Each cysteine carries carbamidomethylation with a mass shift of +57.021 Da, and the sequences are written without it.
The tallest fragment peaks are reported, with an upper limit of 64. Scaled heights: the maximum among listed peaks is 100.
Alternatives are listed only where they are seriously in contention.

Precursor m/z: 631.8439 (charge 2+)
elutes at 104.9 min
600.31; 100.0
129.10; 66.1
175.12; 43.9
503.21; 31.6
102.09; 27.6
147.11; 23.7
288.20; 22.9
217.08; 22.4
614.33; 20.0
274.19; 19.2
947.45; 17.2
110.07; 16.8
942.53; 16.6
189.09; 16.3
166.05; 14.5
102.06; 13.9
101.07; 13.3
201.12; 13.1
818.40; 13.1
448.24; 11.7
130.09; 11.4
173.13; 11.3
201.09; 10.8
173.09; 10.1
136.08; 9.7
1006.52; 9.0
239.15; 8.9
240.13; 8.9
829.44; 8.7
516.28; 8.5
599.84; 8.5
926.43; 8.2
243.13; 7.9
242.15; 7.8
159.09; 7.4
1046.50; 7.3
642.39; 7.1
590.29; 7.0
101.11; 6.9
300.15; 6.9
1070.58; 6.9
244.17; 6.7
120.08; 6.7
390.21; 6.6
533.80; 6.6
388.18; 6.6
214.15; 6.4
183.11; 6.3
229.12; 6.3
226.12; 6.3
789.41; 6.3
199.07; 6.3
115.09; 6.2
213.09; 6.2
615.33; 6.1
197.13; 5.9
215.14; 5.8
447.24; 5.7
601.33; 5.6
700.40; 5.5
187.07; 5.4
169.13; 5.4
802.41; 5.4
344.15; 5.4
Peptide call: KQLEVETLM(ox)R (confidence 0.60); or another sequence or form (confidence 0.40)
Peak labels:
600.31; 100.0 "?"
129.10; 66.1 "?"
175.12; 43.9 "y1"
503.21; 31.6 "?"
102.09; 27.6 "?"
147.11; 23.7 "?"
288.20; 22.9 "?"
217.08; 22.4 "?"
614.33; 20.0 "?"
274.19; 19.2 "?"
947.45; 17.2 "?"
110.07; 16.8 "?"
942.53; 16.6 "y8-CH4SO"
189.09; 16.3 "?"
166.05; 14.5 "?"
102.06; 13.9 "immonium E"
101.07; 13.3 "immonium Q"
201.12; 13.1 "?"
818.40; 13.1 "?"
448.24; 11.7 "?"
130.09; 11.4 "?"
173.13; 11.3 "?"
201.09; 10.8 "?"
173.09; 10.1 "?"
136.08; 9.7 "?"
1006.52; 9.0 "y8"
239.15; 8.9 "b2-H2O"
240.13; 8.9 "b2-NH3"
829.44; 8.7 "y7-CH4SO"
516.28; 8.5 "?"
599.84; 8.5 "prec-CH4SO^2+"
926.43; 8.2 "?"
243.13; 7.9 "?"
242.15; 7.8 "?"
159.09; 7.4 "?"
1046.50; 7.3 "?"
642.39; 7.1 "?"
590.29; 7.0 "?"
101.11; 6.9 "a1"
300.15; 6.9 "?"
1070.58; 6.9 "y9-CH4SO"
244.17; 6.7 "?"
120.08; 6.7 "?"
390.21; 6.6 "?"
533.80; 6.6 "?"
388.18; 6.6 "?"
214.15; 6.4 "?"
183.11; 6.3 "?"
229.12; 6.3 "?"
226.12; 6.3 "?"
789.41; 6.3 "?"
199.07; 6.3 "?"
115.09; 6.2 "?"
213.09; 6.2 "?"
615.33; 6.1 "?"
197.13; 5.9 "?"
215.14; 5.8 "?"
447.24; 5.7 "?"
601.33; 5.6 "y5-CH4SO"
700.40; 5.5 "y6-CH4SO"
187.07; 5.4 "?"
169.13; 5.4 "?"
802.41; 5.4 "?"
344.15; 5.4 "?"

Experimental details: Sample source (organism): Danio rerio. Sample details: material: whole brain homogenate. Protease used: trypsin. Acquisition instrument: Q Exactive.